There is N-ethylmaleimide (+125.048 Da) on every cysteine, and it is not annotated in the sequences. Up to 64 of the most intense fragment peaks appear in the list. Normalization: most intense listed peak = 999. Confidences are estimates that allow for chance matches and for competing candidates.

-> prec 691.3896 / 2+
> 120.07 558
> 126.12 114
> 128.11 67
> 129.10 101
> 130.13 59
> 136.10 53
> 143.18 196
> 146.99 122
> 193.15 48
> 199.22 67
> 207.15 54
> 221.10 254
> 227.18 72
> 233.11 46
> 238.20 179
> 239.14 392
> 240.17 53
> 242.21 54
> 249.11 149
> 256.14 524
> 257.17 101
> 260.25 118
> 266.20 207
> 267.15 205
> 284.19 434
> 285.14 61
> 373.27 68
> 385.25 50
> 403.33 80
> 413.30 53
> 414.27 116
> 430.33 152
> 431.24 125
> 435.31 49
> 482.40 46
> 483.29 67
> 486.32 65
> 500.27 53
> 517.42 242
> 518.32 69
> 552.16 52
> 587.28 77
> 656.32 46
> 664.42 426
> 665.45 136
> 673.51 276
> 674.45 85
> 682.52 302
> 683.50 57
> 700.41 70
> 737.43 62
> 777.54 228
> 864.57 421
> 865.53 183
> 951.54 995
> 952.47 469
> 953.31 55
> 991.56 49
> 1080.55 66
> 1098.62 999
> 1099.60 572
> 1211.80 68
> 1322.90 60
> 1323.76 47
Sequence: (ac)-QLFSSLFSGILK 75% or something unlisted 25%
Neutral mass: 1380.765 Da
Fragment annotation: {"1098.62": "y10", "951.54": "y9", "1099.60": "y10 13C", "120.07": "imm F", "256.14": "a2", "284.19": "b2", "664.42": "y6", "864.57": "y8", "682.52": "prec-H2O++", "517.42": "y5", "777.54": "y7", "266.20": "b2-H2O", "143.18": "a1", "430.33": "y4", "665.45": "y6 13C", "431.24": "b3", "146.99": "y1", "260.25": "y2", "414.27": "b3-NH3", "129.10": "y1-H2O", "403.33": "a3", "587.28": "b5-H2O", "700.41": "b6-H2O", "518.32": "b4", "1211.80": "y11", "373.27": "y3", "1080.55": "y10-H2O", "242.21": "y2-H2O", "500.27": "b4-H2O", "991.56": "b9-H2O"}

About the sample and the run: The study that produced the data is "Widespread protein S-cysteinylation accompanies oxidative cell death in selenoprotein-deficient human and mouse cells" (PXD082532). The study covers Homo sapiens and Mus musculus. The protease used was trypsin. Recorded with HCD fragmentation (instrument: Orbitrap Fusion Lumos). Fragments were measured at unit resolution, so match them within 0.5 m/z.